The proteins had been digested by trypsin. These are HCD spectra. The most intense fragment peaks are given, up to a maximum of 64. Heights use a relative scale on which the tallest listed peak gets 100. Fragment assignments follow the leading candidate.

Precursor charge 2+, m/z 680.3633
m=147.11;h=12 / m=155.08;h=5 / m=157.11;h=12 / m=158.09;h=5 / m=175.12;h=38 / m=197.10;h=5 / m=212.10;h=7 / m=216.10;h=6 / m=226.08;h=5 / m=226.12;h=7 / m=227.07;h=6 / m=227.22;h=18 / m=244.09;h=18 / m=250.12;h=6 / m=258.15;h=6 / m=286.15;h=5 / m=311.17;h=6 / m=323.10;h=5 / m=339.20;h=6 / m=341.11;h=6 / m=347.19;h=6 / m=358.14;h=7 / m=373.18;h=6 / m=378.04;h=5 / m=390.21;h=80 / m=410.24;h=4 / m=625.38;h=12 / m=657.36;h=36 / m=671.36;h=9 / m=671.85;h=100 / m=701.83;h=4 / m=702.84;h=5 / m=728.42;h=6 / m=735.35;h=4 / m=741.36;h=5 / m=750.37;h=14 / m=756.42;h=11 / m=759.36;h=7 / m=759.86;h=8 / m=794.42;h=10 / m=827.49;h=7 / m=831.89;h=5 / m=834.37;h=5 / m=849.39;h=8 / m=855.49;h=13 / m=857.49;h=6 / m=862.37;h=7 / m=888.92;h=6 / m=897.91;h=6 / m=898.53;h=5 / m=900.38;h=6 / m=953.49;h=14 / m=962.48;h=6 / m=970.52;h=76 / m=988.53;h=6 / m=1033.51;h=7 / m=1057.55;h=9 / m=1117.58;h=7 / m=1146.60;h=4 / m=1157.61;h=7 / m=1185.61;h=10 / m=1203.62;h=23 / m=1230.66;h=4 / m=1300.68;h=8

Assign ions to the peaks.
157.11,y1-H2O
158.09,y1-NH3
175.12,y1
197.10,b2-NH3
216.10,internal-SQ
286.15,y2-NH3
373.18,y3-NH3
390.21,y3
625.38,b6
671.36,p-H2O^2
671.85,p-NH3^2
728.42,a7
735.35,y6
756.42,b7
827.49,a8
849.39,y7
855.49,b8
953.49,b9-NH3
962.48,y8
970.52,b9
1033.51,y9
1057.55,b10
1146.60,y10
1157.61,a11
1185.61,b11
1203.62,y11

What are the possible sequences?
RGLAINMVDSQR
Est. probability: 99%

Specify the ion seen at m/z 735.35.
m/z 735.35: y6, the last 6 residues (MVDSQR), charge 1+.

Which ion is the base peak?
The peak at m/z 671.85 belongs to p-NH3^2, i.e. the whole peptide after loss of ammonia.